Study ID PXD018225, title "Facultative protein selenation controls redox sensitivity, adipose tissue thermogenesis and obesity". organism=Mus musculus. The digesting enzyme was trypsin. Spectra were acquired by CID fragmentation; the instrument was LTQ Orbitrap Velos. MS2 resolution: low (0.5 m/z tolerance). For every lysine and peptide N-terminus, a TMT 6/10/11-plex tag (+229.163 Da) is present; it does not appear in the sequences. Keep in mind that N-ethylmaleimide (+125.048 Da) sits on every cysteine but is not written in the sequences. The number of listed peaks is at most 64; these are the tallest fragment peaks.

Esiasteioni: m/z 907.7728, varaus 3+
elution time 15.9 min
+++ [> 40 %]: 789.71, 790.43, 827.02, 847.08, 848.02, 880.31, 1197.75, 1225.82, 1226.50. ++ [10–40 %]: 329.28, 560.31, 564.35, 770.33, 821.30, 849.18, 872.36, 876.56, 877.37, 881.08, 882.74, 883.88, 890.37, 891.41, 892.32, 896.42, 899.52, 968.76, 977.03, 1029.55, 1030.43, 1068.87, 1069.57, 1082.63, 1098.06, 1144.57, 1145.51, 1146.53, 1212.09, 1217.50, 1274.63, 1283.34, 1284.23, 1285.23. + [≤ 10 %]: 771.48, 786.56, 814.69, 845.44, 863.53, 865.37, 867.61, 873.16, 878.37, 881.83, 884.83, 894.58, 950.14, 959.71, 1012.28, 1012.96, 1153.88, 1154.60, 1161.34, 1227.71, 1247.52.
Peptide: VSGSPEQDDYSSGRQEALGQEPR (confidence 99%)
Mods: only the fixed ones
Intensity explained: 35%
Bond coverage: 13 of 22
Residues the ladder does not order: G3-S4, P5-E6, Q7-D8, Y10-R14, G19-Q20, P22-R23
Matched peaks:
m/z 329.28: b1
m/z 560.31: b4
m/z 770.33: y7
m/z 786.56: b6
m/z 789.71: y14^2+
m/z 847.08: y15^2+
m/z 848.02: b14^2+
m/z 896.42: b7-H2O
m/z 899.52: y8
m/z 959.71: y17-H2O^2+
m/z 968.76: y17^2+
m/z 1012.28: b17^2+
m/z 1029.55: b8
m/z 1030.43: b8 isotope
m/z 1068.87: b18^2+
m/z 1144.57: b9
m/z 1153.88: y21^2+
m/z 1161.34: b20^2+
m/z 1225.82: b21^2+